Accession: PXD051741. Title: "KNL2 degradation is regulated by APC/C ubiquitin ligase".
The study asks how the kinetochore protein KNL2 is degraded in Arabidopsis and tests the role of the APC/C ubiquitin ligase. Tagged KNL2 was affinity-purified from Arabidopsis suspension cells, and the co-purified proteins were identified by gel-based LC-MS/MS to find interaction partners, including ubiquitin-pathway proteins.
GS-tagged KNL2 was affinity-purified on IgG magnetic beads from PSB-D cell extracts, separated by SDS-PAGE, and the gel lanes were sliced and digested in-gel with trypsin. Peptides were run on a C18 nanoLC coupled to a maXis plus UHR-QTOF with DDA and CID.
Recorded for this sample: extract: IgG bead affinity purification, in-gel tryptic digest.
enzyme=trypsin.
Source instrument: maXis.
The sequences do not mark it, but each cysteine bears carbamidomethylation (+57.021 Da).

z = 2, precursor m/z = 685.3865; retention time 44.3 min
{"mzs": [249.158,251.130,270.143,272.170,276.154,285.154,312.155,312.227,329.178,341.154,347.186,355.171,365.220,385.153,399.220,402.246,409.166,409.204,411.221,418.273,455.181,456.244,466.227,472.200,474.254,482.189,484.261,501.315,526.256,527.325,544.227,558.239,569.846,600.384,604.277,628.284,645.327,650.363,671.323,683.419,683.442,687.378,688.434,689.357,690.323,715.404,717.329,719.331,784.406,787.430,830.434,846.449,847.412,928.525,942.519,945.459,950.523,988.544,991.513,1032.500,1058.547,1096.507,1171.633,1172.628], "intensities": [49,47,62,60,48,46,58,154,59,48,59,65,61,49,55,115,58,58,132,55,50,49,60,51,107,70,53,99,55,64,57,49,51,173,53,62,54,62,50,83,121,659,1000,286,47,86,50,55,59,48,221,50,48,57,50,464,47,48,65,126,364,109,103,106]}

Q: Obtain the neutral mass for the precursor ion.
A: 1368.758 Da, calculated as (m/z − 1.00728) × 2.

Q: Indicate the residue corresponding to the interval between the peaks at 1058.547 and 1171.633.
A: The interval measures 113.086 and matches leucine or isoleucine (L/I), residue mass 113.084.

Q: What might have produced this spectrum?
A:
1. VVILDDDVVVQR 0.99

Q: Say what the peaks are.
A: 402.246 is y3; 501.315 is y4; 600.384 is y5; 715.404 is y6; 830.434 is y7; 945.459 is y8; 1058.547 is y9; 1171.633 is y10; 312.227 is b3; 950.523 is b9-H2O; 1172.628 is y10 M+1

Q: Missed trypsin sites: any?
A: Missed cleavages: none.

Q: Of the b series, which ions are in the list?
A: b3.

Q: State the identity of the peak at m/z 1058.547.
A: Peak m/z 1058.547 -> y9: the last 9 residues (LDDDVVVQR), charge 1+.

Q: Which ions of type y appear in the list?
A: y3, y4, y5, y6, y7, y8, y9 and y10.